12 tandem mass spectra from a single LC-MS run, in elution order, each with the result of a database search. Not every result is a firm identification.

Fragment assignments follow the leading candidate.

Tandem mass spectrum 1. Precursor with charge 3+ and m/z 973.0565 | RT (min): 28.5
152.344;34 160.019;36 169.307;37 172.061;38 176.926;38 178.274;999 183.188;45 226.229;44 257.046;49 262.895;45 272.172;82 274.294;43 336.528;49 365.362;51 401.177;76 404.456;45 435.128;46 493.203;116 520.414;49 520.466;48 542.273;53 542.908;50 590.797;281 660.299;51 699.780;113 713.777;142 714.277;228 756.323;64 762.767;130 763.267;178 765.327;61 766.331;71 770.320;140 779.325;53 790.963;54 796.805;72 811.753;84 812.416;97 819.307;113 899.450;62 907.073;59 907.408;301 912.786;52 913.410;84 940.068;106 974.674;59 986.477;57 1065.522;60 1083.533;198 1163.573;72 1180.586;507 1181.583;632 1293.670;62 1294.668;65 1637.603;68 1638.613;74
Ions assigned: 401.177 [b6++] | 493.203 [b8-H3PO4++] | 542.273 [y9++] | 590.797 [y10++] | 762.767 [b12-H3PO4++] | 763.267 [b12-H3PO4++ iso1] | 811.753 [b12++] | 812.416 [y6] | 819.307 [b13-H3PO4++] | 899.450 [y7] | 986.477 [y8] | 1065.522 [y9-H2O] | 1083.533 [y9] | 1180.586 [y10] | 1181.583 [y10 iso1] | 1293.670 [y11] | 1294.668 [y11 iso1] | 1637.603 [b13-H3PO4] | 1638.613 [b13-H3PO4 iso1]
Potential peptides:
* RREEDDS[Phospho]DS[Phospho]ENELPPSSPQQHFR picked at isotope +2	0.90
Intensity explained: 45% | Protein: DNA replication licensing factor MCM2 (MCM2, P29469) | Precursor neutral mass: 2916.148 Da (M+2 peak)

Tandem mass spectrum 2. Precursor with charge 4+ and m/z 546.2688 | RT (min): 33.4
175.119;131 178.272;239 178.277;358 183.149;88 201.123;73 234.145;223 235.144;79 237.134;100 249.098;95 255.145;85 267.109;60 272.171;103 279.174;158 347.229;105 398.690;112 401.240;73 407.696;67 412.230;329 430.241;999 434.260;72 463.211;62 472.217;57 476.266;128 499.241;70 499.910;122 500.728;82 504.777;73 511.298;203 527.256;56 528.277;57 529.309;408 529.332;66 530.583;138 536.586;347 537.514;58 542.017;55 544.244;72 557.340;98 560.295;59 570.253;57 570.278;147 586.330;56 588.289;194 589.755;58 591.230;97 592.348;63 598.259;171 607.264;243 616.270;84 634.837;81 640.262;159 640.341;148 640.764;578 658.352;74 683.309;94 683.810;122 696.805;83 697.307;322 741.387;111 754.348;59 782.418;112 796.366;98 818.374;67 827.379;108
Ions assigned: 175.119 [y1] | 249.098 [b2-H2O] | 255.145 [y2-NH3] | 267.109 [b2] | 272.171 [y2] | 398.690 [b7-H2O++] | 407.696 [b7++] | 412.230 [y4-H2O] | 430.241 [y4] | 463.211 [b8-H2O++] | 472.217 [b8++] | 476.266 [y9++] | 499.241 [b4-H2O] | 500.728 [b9++] | 504.777 [y10++] | 511.298 [y5-H2O] | 529.309 [y5] | 544.244 [b10++] | 560.295 [a5] | 570.278 [b5-H2O] | 588.289 [b5] | 607.264 [b12-H2O++] | 616.270 [b12++] | 640.341 [y6-H2O] | 658.352 [y6] | 741.387 [y7] | 796.366 [b7-H2O] | 818.374 [b16-H2O++] | 827.379 [b16++]
Potential peptides:
* EHLHAPEEGSSGPLT[Dehydrated]EVGTPR	0.70
* EHLHAPEEGSSGPLTE[Dehydrated]VGTPR	0.15
These differ only in where the modification sits.
Protein: DNA replication licensing factor MCM3 (MCM3, P24279) | Precursor neutral mass: 2181.046 Da

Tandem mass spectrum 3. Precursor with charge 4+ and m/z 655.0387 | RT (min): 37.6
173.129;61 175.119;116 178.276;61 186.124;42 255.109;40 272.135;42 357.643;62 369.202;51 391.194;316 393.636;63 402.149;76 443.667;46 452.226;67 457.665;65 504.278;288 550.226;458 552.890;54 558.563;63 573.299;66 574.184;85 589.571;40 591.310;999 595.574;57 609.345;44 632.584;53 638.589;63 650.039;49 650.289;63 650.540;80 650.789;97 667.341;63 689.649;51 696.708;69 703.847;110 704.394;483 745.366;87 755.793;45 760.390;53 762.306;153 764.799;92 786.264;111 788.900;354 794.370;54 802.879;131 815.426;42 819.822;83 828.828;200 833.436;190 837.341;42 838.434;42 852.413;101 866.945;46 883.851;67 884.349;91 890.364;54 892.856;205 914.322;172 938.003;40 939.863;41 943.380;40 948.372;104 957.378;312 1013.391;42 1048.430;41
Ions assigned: 175.119 [y1] | 255.109 [b2-NH3] | 272.135 [b2] | 391.194 [y3] | 393.636 [b6++] | 457.665 [b7++] | 504.278 [y4] | 550.226 [b4] | 552.890 [b13+++] | 573.299 [y5-H2O] | 591.310 [y5] | 595.574 [b14+++] | 638.589 [b15+++] | 650.540 [p-H2O++++] | 650.789 [p-NH3++++] | 704.394 [y6] | 745.366 [y12++] | 755.793 [b12-H2O++] | 764.799 [b12++] | 786.264 [b6] | 794.370 [y13-NH3++] | 802.879 [y13++] | 815.426 [y7-H2O] | 819.822 [b13-H2O++] | 828.828 [b13++] | 833.436 [y7] | 852.413 [y14++] | 883.851 [b14-H2O++] | 884.349 [b14-NH3++] | 892.856 [b14++] | 914.322 [b7] | 948.372 [b15-H2O++] | 957.378 [b15++] | 1013.391 [b8] | 1048.430 [b17-H2O++]
Potential peptides:
* DRYDPDQVDDREQQELSLSER with an aluminium ion in place of three protons (+23.958 Da) (unlocalised)	0.90
Protein: DNA replication licensing factor MCM2 (MCM2, P29469) | Precursor neutral mass: 2616.126 Da

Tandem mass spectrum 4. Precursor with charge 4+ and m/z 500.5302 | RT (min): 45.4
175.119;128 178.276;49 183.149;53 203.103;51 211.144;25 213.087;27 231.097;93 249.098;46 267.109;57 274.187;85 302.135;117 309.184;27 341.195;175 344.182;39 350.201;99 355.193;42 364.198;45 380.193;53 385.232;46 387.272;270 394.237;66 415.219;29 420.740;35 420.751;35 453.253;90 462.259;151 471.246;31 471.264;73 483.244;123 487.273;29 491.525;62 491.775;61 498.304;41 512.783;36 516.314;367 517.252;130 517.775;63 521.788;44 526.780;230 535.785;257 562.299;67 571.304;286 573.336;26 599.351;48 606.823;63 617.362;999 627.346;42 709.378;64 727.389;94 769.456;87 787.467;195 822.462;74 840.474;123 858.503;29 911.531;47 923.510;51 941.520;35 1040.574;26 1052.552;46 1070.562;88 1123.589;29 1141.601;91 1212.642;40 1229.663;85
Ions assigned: 175.119 [y1] | 183.149 [int PI-CO] | 203.103 [int TE-CO] | 211.144 [int PI] | 213.087 [int TE-H2O] | 231.097 [int TE] | 249.098 [b2-H2O] | 267.109 [b2] | 274.187 [y2] | 302.135 [int TEA] | 309.184 [y5++] | 344.182 [int ITE] | 355.193 [b6-H2O++] | 364.198 [b6++] | 380.193 [b3] | 385.232 [y6-H2O++] | 387.272 [y3] | 394.237 [y6++] | 415.219 [int ITEA] | 420.740 [b7++] | 420.751 [y7-H2O++] | 462.259 [b8-H2O++] | 471.264 [b8++] | 498.304 [y4-H2O] | 516.314 [y4] | 517.252 [b4] | 526.780 [b9-H2O++] | 535.785 [b9++] | 562.299 [b10-H2O++] | 571.304 [b10++] | 599.351 [y5-H2O] | 606.823 [b11++] | 617.362 [y5] | 709.378 [b6-H2O] | 727.389 [b6] | 769.456 [y6-H2O] | 787.467 [y6] | 822.462 [b7-H2O] | 840.474 [b7] | 858.503 [y7] | 911.531 [y8-H2O] | 923.510 [b8-H2O] | 941.520 [b8] | 1040.574 [y9-H2O] | 1052.552 [b9-H2O] | 1070.562 [b9] | 1123.589 [b10-H2O] | 1141.601 [b10] | 1212.642 [b11]
Potential peptides:
* EHIHPIITEAAK[Acetyl]TELVR	0.90
Intensity explained: 84% | Protein: DNA replication licensing factor MCM4 (MCM4, P30665) | Precursor neutral mass: 1998.092 Da

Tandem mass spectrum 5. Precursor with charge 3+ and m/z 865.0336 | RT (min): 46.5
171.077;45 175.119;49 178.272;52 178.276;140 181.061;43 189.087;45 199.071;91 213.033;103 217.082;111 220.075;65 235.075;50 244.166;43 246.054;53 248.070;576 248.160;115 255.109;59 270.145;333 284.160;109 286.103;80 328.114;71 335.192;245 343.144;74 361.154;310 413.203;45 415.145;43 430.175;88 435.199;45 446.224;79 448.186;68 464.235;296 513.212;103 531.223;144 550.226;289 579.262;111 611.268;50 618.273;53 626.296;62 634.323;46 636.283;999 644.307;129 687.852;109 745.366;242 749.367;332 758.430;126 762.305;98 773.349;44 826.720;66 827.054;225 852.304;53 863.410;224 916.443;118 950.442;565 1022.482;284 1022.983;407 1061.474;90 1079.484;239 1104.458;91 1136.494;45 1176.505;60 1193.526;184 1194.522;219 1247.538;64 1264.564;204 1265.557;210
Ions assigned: 171.077 [int ST-H2O] | 189.087 [int ST] | 199.071 [int ES-H2O] | 217.082 [int ES] | 220.075 [a2] | 235.075 [int SM[Oxidation]] | 248.070 [b2] | 248.160 [y2] | 335.192 [y3] | 343.144 [b3-H2O] | 361.154 [b3] | 430.175 [b4-H2O] | 446.224 [y4-H2O] | 448.186 [b4] | 464.235 [y4] | 531.223 [b5-H2O] | 579.262 [y5] | 618.273 [y6-H2O] | 636.283 [y6] | 644.307 [b6-H2O] | 749.367 [y7] | 773.349 [b7-H2O] | 863.410 [y8] | 950.442 [y9] | 1061.474 [y10-H2O] | 1079.484 [y10] | 1176.505 [y11-NH3] | 1193.526 [y11] | 1194.522 [y11 iso1] | 1247.538 [y12-NH3] | 1264.564 [y12] | 1265.557 [y12 iso1]
Potential peptides:
* SC[Carbamidomethyl]LSTIESESSM[Oxidation]ANESNIGDESTK picked at isotope +1	0.85
Intensity explained: 62% | Protein: Minichromosome maintenance protein 5 (MCM5, P29496) | Precursor neutral mass: 2592.079 Da (M+1 peak)

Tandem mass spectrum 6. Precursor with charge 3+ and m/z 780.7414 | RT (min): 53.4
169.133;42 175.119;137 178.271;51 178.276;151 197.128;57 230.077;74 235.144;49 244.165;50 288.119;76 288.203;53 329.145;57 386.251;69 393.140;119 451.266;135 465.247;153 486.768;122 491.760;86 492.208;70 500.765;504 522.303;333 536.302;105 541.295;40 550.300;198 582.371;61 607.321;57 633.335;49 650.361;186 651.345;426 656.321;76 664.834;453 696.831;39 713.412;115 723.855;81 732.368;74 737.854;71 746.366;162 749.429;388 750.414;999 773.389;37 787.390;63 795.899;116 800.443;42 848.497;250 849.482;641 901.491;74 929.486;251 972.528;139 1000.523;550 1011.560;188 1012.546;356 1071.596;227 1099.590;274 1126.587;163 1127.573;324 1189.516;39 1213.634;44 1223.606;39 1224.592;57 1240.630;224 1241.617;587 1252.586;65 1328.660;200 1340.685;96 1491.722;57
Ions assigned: 169.133 [int PV-CO] | 175.119 [y1] | 197.128 [int PV] | 230.077 [int ND] | 288.119 [int SEA] | 288.203 [y2] | 329.145 [int VND] | 386.251 [b3] | 393.140 [int NDY] | 451.266 [y3] | 465.247 [b8++] | 491.760 [b9-H2O++] | 492.208 [int VNDY] | 500.765 [b9++] | 522.303 [y4] | 541.295 [b10-H2O++] | 550.300 [b10++] | 582.371 [b5] | 607.321 [b11++] | 651.345 [y5] | 656.321 [b12-NH3++] | 664.834 [b12++] | 713.412 [b6] | 737.854 [b13-NH3++] | 746.366 [b13++] | 750.414 [y6] | 787.390 [b14-NH3++] | 795.899 [b14++] | 800.443 [b7] | 849.482 [y7] | 901.491 [a8] | 929.486 [b8] | 972.528 [a9] | 1000.523 [b9] | 1012.546 [y8] | 1071.596 [a10] | 1099.590 [b10] | 1127.573 [y9] | 1213.634 [b11] | 1223.606 [y10-H2O] | 1224.592 [y10-NH3] | 1241.617 [y10] | 1328.660 [b12] | 1340.685 [y11] | 1491.722 [b13]
Potential peptides:
* TKRPVMSEAVNDYVVQ[Deamidated]AYIR	0.75
* TKRPVMSEAVNDYVVQAYIR picked at isotope +1	0.20
The 1 Da shift has two readings: isotope or deamidation.
Protein: DNA replication licensing factor MCM7 (MCM7, P38132) | Precursor neutral mass: 2339.202 Da

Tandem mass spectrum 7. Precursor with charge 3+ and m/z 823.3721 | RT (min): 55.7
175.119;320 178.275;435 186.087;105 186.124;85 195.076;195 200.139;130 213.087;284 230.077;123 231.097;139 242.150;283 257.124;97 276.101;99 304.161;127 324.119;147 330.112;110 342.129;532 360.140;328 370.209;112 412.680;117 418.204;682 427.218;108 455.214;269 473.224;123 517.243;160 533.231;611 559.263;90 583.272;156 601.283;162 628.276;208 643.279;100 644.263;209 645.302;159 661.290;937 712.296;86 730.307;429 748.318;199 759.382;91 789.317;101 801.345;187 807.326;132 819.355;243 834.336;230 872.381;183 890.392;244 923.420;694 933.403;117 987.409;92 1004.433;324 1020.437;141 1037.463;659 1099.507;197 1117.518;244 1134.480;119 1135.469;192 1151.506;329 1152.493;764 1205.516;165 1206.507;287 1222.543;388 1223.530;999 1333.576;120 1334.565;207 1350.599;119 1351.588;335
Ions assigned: 175.119 [y1] | 186.087 [int AN] | 213.087 [b2-H2O] | 230.077 [int N[Deamidated]N] | 231.097 [b2] | 242.150 [int LQ] | 257.124 [int AAN] | 276.101 [int QM[Oxidation]] | 304.161 [y2] | 342.129 [b3-H2O] | 360.140 [b3] | 370.209 [int AANL] | 412.680 [y6++] | 418.204 [y3] | 455.214 [b4-H2O] | 473.224 [b4] | 533.231 [y4] | 583.272 [b5-H2O] | 601.283 [b5] | 643.279 [y5-H2O] | 644.263 [y5-NH3] | 661.290 [y5] | 730.307 [b6-H2O] | 748.318 [b6] | 801.345 [b7-H2O] | 807.326 [y6-NH3] | 819.355 [b7] | 872.381 [b8-H2O] | 890.392 [b8] | 923.420 [y7] | 987.409 [b9-NH3] | 1004.433 [b9] | 1020.437 [y8-NH3] | 1037.463 [y8] | 1099.507 [b10-H2O] | 1117.518 [b10] | 1134.480 [y9-H2O] | 1135.469 [y9-NH3] | 1152.493 [y9] | 1205.516 [y10-H2O] | 1206.507 [y10-NH3] | 1223.530 [y10] | 1333.576 [y11-H2O] | 1334.565 [y11-NH3] | 1351.588 [y11]
Potential peptides:
* ETELQM[Oxidation]AANLQAN[Deamidated]NVYQDNER	0.95
Intensity explained: 80% | Protein: DNA replication licensing factor MCM6 (MCM6, P53091) | Precursor neutral mass: 2467.094 Da

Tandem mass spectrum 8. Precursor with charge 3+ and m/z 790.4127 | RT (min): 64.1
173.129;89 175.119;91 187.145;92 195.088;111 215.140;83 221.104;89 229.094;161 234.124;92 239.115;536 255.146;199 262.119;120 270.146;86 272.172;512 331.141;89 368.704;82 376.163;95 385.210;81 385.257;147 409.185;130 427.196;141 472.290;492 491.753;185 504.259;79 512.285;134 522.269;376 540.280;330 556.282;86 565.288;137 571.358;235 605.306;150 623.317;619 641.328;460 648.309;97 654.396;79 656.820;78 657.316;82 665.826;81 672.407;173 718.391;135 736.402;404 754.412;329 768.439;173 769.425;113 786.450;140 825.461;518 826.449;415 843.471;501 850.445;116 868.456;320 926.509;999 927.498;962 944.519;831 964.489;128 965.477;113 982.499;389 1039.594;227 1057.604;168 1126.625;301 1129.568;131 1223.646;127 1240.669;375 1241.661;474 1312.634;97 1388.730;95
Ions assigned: no assignments
Potential peptides: not identified
Precursor neutral mass: 2368.216 Da

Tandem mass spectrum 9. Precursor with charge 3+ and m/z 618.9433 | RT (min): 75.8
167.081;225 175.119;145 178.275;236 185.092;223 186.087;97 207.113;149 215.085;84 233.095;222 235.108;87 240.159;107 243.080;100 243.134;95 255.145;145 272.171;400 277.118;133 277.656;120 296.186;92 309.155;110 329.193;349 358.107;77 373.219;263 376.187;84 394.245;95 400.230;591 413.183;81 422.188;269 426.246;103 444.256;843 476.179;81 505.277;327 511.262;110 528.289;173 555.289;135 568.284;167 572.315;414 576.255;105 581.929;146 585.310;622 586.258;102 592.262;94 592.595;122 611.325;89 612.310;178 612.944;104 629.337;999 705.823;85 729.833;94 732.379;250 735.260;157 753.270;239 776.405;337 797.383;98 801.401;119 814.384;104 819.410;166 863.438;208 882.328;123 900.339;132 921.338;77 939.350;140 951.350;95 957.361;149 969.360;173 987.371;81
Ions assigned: 175.119 [y1] | 255.145 [y2-NH3] | 272.171 [y2] | 277.656 [y5-H2O++] | 358.107 [b5++] | 373.219 [y3] | 426.246 [y4-H2O] | 444.256 [y4] | 555.289 [y5-NH3] | 572.315 [y5] | 592.262 [b10-H3PO4++] | 611.325 [y6-H2O] | 612.310 [y6-NH3] | 629.337 [y6] | 776.405 [y7] | 863.438 [y8]
Potential peptides:
* REM[Oxidation]DS[Phospho]KFSFGQATPR picked at isotope +2	0.95
Intensity explained: 37% | Protein: DNA replication licensing factor MCM7 (MCM7, P38132) | Precursor neutral mass: 1853.808 Da (M+2 peak)

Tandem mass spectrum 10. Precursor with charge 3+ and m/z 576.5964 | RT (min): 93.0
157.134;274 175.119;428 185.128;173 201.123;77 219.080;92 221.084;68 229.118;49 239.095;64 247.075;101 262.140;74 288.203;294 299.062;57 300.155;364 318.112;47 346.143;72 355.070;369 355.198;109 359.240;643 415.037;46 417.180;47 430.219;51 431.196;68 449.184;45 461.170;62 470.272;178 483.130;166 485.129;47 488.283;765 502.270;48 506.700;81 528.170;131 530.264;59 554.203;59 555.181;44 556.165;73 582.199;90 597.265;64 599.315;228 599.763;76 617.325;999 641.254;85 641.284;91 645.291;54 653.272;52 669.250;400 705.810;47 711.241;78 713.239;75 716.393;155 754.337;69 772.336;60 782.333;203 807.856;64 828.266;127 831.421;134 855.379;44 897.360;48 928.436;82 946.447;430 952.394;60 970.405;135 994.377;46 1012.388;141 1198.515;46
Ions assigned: 157.134 [a2] | 175.119 [y1] | 185.128 [b2] | 201.123 [int ID-CO] | 219.080 [int DM-CO] | 229.118 [int ID] | 247.075 [int DM] | 288.203 [y2] | 300.155 [b3] | 318.112 [int ADM] | 346.143 [int DMV] | 359.240 [y3] | 417.180 [int ADMV] | 431.196 [b4] | 470.272 [y4-H2O] | 483.130 [int D[Cation:Al]IDD] | 485.129 [int DMVD[Cation:Al]] | 488.283 [y4] | 502.270 [a5] | 530.264 [b5] | 599.315 [y5-H2O] | 599.763 [y10++] | 617.325 [y5] | 641.254 [a6] | 669.250 [b6] | 705.810 [y12-H2O++] | 716.393 [y6] | 754.337 [a7] | 772.336 [y13++] | 782.333 [b7] | 807.856 [y14++] | 831.421 [y7] | 897.360 [b8] | 928.436 [y8-H2O] | 946.447 [y8] | 994.377 [b9-H2O] | 1012.388 [b9] | 1198.515 [y10]
Potential peptides:
* LADMVDIDDVEEALR with an aluminium ion in place of three protons (+23.958 Da) (unlocalised)	0.90
Protein: DNA replication licensing factor MCM7 (MCM7, P38132) | Precursor neutral mass: 1726.767 Da

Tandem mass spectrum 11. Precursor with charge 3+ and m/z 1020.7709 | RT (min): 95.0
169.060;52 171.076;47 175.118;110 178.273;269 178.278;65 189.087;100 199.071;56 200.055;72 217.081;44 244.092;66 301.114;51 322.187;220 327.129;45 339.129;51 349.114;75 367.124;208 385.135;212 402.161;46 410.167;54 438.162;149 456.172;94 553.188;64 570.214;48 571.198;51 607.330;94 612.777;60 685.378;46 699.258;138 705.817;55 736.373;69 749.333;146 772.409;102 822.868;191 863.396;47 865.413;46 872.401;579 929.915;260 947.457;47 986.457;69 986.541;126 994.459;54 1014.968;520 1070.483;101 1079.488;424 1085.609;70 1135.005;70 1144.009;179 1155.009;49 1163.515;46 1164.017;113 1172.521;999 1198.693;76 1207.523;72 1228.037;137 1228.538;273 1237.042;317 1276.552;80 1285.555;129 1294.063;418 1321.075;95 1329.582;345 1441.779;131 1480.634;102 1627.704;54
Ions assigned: 169.060 [b2-H2O] | 175.118 [y1] | 189.087 [int N[Deamidated]T-CO] | 199.071 [int N[Deamidated]T-H2O] | 217.081 [int N[Deamidated]T] | 244.092 [int NE] | 301.114 [int NEG] | 322.187 [y2] | 385.135 [b4-H2O] | 402.161 [int N[Deamidated]TAN] | 456.172 [b5-H2O] | 570.214 [b6-H2O] | 571.198 [b6-NH3] | 607.330 [y4] | 612.777 [y9++] | 699.258 [b7-H2O] | 705.817 [y10++] | 736.373 [y5] | 749.333 [y11++] | 822.868 [y12++] | 863.396 [y13-H2O++] | 865.413 [y6] | 872.401 [y13++] | 929.915 [y14++] | 986.457 [y15++] | 994.459 [y7] | 1014.968 [y16++] | 1070.483 [y17-H2O++] | 1079.488 [y17++] | 1135.005 [y18-H2O++] | 1144.009 [y18++] | 1163.515 [y19-H2O++] | 1164.017 [y19-NH3++] | 1172.521 [y19++] | 1207.523 [y9-NH3] | 1228.037 [y20-H2O++] | 1228.538 [y20-NH3++] | 1237.042 [y20++] | 1285.555 [y21-NH3++] | 1294.063 [y21++] | 1321.075 [y22-NH3++] | 1329.582 [y22++] | 1480.634 [y11-NH3] | 1627.704 [y12-NH3]
Potential peptides:
* EGN[Deamidated]TANEGEEGLDVFSWTEEEEREFR	0.75
Precursor neutral mass: 3059.291 Da

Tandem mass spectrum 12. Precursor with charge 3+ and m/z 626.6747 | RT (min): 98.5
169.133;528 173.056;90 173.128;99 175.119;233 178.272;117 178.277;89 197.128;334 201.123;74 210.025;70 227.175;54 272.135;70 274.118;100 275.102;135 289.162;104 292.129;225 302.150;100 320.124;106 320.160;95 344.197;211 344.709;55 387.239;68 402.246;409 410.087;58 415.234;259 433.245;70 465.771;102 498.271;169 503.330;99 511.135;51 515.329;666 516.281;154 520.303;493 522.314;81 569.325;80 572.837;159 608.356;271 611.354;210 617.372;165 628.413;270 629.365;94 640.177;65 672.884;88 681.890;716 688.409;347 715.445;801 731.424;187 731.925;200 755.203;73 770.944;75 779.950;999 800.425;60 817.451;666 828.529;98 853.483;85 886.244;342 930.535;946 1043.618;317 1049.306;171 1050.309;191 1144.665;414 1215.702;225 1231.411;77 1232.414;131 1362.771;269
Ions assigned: 169.133 [int PV-CO] | 173.056 [b2] | 173.128 [int SI-CO] | 175.119 [y1] | 197.128 [int PV] | 201.123 [int SI] | 227.175 [int II] | 292.129 [a3] | 302.150 [int GFP] | 320.124 [b3] | 320.160 [int FAT] | 344.197 [int FPV] | 344.709 [y6++] | 415.234 [int PVFA] | 433.245 [int FATI] | 465.771 [y8++] | 503.330 [y4] | 516.281 [int PVFAT] | 520.303 [y14+++] | 522.314 [y9++] | 569.325 [y15+++] | 572.837 [y10++] | 608.356 [y11++] | 617.372 [y5] | 629.365 [int PVFATI] | 672.884 [y12-H2O++] | 681.890 [y12++] | 688.409 [y6] | 731.424 [y13++] | 731.925 [y13++ iso1] | 770.944 [y14-H2O++] | 779.950 [y14++] | 800.425 [y7-NH3] | 817.451 [y7] | 853.483 [y15++] | 930.535 [y8] | 1043.618 [y9] | 1144.665 [y10] | 1215.702 [y11] | 1362.771 [y12]
Potential peptides:
* N[Deamidated]GFPVFATIIEANSIKR	0.95
Intensity explained: 68% | Protein: DNA replication licensing factor MCM2 (MCM2, P29469) | Precursor neutral mass: 1877.002 Da

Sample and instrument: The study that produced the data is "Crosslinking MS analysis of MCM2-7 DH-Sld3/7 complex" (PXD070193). The origin of the sample is Saccharomyces cerevisiae. Recorded for this sample: run type: fraction series; material: purified MCM2-7 double hexamer-Sld3/Sld7 protein complex; treatment: BS3 crosslinking; dose: 5 mM BS3; extract: tryptic peptides, size exclusion enriched crosslinked peptides; fraction: SEC fraction 9. The digesting enzyme was trypsin. The experiment used Orbitrap Fusion Lumos as its mass spectrometer.